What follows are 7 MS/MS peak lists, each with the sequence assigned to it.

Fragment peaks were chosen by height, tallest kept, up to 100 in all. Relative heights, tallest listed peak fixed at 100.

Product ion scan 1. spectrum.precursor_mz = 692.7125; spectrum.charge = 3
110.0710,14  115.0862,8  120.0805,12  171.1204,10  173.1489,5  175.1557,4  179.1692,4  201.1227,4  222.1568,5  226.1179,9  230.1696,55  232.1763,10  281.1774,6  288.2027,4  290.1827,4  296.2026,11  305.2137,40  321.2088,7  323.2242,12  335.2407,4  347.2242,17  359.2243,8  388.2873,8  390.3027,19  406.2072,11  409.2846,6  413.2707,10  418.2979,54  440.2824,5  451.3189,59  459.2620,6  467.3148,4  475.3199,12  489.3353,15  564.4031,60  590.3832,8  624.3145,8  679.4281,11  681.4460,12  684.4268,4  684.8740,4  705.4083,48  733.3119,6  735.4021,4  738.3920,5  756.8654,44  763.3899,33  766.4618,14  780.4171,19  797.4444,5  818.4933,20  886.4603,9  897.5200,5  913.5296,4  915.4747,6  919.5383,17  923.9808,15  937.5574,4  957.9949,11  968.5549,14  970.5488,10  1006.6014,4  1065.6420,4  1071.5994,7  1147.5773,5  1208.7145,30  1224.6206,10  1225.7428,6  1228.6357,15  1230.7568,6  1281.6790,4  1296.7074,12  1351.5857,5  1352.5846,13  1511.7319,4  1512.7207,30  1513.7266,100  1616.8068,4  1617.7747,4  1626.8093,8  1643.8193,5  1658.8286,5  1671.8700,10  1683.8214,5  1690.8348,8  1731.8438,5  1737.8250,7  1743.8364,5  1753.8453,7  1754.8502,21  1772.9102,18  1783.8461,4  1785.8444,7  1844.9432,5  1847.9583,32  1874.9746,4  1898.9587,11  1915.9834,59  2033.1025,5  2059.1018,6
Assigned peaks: 120.0805 imm(F), 305.2137 whole tag, 390.3027 a1, 418.2979 b1, 451.3189 y1, 475.3199 b2, 564.4031 y2, 624.3145 b3, 679.4281 y3, 756.8654 b11++, 763.3899 b4-NH3, 766.4618 y4, 780.4171 b4, 913.5296 y5, 970.5488 y6, 1071.5994 y7, 1296.7074 y9, 1512.7207 b11, 1658.8286 y12
Candidate: [+304.2071]-LGC[+45.9877]RPQTGFSDIK[+304.2071], very likely

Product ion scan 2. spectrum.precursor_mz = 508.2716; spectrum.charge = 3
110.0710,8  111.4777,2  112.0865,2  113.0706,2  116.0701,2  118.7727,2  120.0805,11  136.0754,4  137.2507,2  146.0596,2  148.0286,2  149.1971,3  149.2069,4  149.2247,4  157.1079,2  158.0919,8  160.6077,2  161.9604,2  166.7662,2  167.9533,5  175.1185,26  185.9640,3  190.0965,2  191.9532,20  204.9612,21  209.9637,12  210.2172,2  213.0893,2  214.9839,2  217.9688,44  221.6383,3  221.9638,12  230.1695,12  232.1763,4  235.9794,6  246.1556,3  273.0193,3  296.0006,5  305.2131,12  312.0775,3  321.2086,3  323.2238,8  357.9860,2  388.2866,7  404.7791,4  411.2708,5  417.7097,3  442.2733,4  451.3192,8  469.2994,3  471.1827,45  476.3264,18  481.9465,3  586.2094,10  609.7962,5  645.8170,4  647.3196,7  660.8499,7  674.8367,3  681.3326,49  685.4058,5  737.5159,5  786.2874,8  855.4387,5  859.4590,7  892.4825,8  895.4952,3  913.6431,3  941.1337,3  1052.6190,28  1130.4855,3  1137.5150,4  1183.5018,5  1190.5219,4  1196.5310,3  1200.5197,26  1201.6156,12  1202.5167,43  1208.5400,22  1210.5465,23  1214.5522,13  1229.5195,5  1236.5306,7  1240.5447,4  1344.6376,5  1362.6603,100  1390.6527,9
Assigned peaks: 112.0865 imm(R-NH3), 120.0805 imm(F), 157.1079 y1-H2O, 158.0919 y1-NH3, 175.1185 y1, 305.2131 whole tag, 404.7791 b2++, 469.2994 b3++, 471.1827 y3, 586.2094 y4, 737.5159 b1, 786.2874 y6, 1052.6190 b4, 1201.6156 b5
Candidate: [+304.2071]-K[+304.2071]AEDC[+45.9877]FR, very likely

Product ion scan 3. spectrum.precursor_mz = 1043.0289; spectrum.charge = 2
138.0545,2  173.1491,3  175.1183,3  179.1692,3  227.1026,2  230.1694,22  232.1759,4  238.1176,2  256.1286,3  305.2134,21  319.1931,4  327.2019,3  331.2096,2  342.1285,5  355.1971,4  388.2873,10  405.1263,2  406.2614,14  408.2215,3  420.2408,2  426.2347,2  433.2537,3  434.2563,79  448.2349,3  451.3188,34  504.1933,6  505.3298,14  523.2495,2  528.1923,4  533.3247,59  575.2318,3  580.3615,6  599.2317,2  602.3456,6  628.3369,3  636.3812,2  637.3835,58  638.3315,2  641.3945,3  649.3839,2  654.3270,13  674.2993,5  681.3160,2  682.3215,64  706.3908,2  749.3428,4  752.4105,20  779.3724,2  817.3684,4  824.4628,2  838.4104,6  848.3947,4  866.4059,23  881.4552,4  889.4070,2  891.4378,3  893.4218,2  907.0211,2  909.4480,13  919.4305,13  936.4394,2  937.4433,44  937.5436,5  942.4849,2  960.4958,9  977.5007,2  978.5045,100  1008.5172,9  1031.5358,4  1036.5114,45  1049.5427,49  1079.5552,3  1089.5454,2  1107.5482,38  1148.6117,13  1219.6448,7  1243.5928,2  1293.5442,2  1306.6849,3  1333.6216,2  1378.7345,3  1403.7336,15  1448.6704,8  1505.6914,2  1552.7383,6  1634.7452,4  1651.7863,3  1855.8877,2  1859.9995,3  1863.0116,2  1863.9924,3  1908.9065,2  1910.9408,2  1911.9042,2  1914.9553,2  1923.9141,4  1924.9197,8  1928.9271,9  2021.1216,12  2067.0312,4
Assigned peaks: 227.1026 internal-PE, 238.1176 internal-PSA-H2O, 256.1286 internal-PSA, 305.2134 whole tag, 342.1285 internal-PED, 355.1971 internal-PSAV, 405.1263 internal-C[+45.9877]PSA, 406.2614 a1, 426.2347 internal-PSAVA, 434.2563 b1, 451.3188 y1, 505.3298 a2, 528.1923 internal-PEDGE, 533.3247 b2, 580.3615 y2, 637.3835 y3, 654.3270 a3, 682.3215 b3, 752.4105 y4, 779.3724 b4, 838.4104 a5, 848.3947 b5-H2O, 866.4059 b5, 881.4552 y5, 909.4480 a6, 919.4305 b6-H2O, 937.4433 b6, 960.4958 y6-H2O, 978.5045 y6, 1008.5172 a7, 1031.5358 y7-H2O, 1036.5114 b7, 1049.5427 y7, 1079.5552 a8, 1089.5454 b8-H2O, 1107.5482 b8, 1148.6117 y8, 1219.6448 y9, 1306.6849 y10, 1403.7336 y11, 1448.6704 b11, 1505.6914 b12, 1552.7383 y12, 1634.7452 b13, 1651.7863 y13
Candidate: [+304.2071]-EVC[+45.9877]PSAVAPEDGEK[+304.2071], very likely

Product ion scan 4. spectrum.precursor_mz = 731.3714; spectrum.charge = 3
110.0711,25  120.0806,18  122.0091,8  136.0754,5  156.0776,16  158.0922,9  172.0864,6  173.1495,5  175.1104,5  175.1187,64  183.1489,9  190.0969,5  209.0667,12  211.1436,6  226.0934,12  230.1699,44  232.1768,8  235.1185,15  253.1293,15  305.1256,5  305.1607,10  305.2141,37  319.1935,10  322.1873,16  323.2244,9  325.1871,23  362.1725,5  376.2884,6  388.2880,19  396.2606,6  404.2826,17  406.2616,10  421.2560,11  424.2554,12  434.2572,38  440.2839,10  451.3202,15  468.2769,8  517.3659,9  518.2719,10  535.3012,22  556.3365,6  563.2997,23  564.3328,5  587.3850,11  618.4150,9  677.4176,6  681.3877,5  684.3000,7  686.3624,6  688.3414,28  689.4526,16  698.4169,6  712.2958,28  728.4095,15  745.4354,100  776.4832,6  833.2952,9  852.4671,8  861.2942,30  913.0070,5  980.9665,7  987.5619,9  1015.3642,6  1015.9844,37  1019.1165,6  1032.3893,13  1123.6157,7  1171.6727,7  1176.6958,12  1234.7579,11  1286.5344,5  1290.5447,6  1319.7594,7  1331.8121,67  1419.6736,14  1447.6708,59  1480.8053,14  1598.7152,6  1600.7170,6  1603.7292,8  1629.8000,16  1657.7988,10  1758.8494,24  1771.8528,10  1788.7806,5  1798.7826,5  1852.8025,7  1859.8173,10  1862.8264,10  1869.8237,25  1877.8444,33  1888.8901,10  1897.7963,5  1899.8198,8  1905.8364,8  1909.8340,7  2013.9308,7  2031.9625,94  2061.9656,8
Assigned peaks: 120.0806 imm(F), 158.0922 y1-NH3, 175.1187 y1, 183.1489 internal-PL-CO, 211.1436 internal-PL, 305.1607 y2-NH3, 305.2141 whole tag, 322.1873 y2, 325.1871 internal-PLN, 406.2616 a1, 421.2560 y3, 424.2554 internal-PLNV, 434.2572 b1, 518.2719 y4-NH3, 535.3012 y4, 563.2997 b2, 587.3850 internal-PGK[+304.2071], 684.3000 a3, 712.2958 b3, 728.4095 y6-NH3, 745.4354 y6, 833.2952 a4, 861.2942 b4, 1015.3642 b6, 1234.7579 y8, 1331.8121 y9, 1419.6736 a7, 1447.6708 b7, 1480.8053 y10, 1629.8000 y11, 1657.7988 b9, 1758.8494 y12, 1771.8528 b10
Candidate: [+304.2071]-EEC[+45.9877]C[+45.9877]PGK[+304.2071]PLNVFR, very likely

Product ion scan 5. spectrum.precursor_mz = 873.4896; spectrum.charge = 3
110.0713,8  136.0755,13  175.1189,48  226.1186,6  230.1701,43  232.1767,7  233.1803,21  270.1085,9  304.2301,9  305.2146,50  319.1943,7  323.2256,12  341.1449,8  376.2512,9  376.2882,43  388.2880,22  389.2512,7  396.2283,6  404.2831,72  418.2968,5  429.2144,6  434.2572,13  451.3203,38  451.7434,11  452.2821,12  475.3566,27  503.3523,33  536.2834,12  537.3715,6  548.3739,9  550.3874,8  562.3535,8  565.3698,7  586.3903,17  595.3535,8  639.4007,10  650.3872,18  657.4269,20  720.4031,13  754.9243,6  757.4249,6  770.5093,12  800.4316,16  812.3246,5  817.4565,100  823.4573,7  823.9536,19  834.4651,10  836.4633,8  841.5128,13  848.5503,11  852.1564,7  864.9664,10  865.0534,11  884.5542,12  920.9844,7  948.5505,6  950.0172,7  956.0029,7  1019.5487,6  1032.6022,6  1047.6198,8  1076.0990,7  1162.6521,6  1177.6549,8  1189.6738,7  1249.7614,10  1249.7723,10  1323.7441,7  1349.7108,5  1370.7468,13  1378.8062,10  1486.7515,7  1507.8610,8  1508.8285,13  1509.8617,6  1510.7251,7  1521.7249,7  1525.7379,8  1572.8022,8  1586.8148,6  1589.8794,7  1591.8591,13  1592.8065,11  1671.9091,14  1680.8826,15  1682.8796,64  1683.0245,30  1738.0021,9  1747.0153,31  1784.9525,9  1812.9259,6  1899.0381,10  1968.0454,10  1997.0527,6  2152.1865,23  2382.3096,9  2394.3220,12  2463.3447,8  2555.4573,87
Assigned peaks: 136.0755 imm(Y), 175.1189 y1, 305.2146 whole tag, 376.2882 a1, 389.2512 y3, 404.2831 b1, 429.2144 internal-PPYA, 475.3566 a2, 503.3523 b2, 586.3903 b3-CH4SO, 650.3872 b3, 657.4269 b4-CH4SO, 720.4031 y6, 770.5093 b5-CH4SO, 800.4316 y7-NH3, 817.4565 y7, 852.1564 p-CH4SO+++, 884.5542 b6-CH4SO, 948.5505 b6, 1047.6198 b7-CH4SO, 1249.7614 y8, 1378.8062 y9, 1738.0021 b10-CH4SO, 1784.9525 y12
Candidate: [TMTpro]-VVM[Oxidation]ALNYEEK[TMTpro]PPYATLR, near certain
Elemental formula: C107[13C]14H194N24[15N]4O33S
Intensity explained: 38%
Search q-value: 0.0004
Order taken from the database: A4-L5, Y7-E8, P12-A14, T15-L16

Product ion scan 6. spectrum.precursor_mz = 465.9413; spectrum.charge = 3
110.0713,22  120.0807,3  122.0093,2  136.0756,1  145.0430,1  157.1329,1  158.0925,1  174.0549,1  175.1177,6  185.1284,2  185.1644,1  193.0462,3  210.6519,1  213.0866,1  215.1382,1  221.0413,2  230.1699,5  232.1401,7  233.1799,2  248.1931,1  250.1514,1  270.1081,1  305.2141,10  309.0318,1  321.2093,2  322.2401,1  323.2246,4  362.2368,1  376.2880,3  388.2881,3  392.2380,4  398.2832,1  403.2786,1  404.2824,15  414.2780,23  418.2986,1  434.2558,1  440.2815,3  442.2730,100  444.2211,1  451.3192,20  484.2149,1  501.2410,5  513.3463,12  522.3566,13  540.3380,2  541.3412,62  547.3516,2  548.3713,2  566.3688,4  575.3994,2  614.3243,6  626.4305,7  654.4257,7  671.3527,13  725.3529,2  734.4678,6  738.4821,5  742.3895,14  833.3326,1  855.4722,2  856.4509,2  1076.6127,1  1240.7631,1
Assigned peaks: 110.0713 imm(H), 157.1329 internal-IA-CO, 185.1284 internal-IA, 193.0462 internal-AC[+45.9877]-CO, 221.0413 internal-AC[+45.9877], 305.2141 whole tag, 414.2780 a1, 442.2730 b1, 451.3192 y1, 513.3463 a2, 522.3566 y2, 541.3412 b2, 626.4305 a3, 654.4257 b3, 671.3527 y3, 742.3895 y4, 855.4722 y5, 856.4509 b5-H2O
Candidate: [+304.2071]-HVIAC[+45.9877]AK[+304.2071], very likely

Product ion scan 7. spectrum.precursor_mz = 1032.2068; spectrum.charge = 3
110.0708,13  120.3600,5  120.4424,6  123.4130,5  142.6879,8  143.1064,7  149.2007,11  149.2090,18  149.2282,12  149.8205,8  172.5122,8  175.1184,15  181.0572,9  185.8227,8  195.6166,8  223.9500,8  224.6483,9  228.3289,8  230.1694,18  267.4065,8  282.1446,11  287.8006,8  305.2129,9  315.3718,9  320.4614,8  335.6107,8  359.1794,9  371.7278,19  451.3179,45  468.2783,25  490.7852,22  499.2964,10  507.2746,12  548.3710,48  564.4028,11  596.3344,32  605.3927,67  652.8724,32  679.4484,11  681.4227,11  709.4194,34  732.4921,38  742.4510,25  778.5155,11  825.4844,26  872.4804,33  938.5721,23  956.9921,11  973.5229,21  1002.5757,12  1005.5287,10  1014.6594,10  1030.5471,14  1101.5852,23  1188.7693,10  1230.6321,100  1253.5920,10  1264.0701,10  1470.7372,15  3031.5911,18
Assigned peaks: 110.0708 imm(H), 305.2129 whole tag, 371.7278 y4++, 451.3179 y1, 468.2783 b1, 548.3710 y2, 596.3344 b2, 605.3927 y3, 681.4227 a3, 709.4194 b3, 742.4510 y4, 825.4844 y5-CH4SO, 872.4804 b4, 938.5721 y6-CH4SO, 973.5229 b5, 1002.5757 y6, 1030.5471 b6, 1101.5852 b7, 1230.6321 b8
Candidate: [TMTpro]-YQLYTGAEPTTSEFTVLM[Oxidation]HGPK[TMTpro], near certain
Elemental formula: C128[13C]14H218N28[15N]4O42S
Intensity explained: 55%
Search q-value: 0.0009
Order taken from the database: P9-V16, L17-M18

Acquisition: Organism: Mus musculus. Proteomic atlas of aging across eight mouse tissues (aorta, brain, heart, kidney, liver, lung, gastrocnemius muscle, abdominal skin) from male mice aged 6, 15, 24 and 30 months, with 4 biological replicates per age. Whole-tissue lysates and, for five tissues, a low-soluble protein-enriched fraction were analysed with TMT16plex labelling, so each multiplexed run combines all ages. Proteolytic enzyme: trypsin. Mass spectrometer: Orbitrap Fusion Lumos.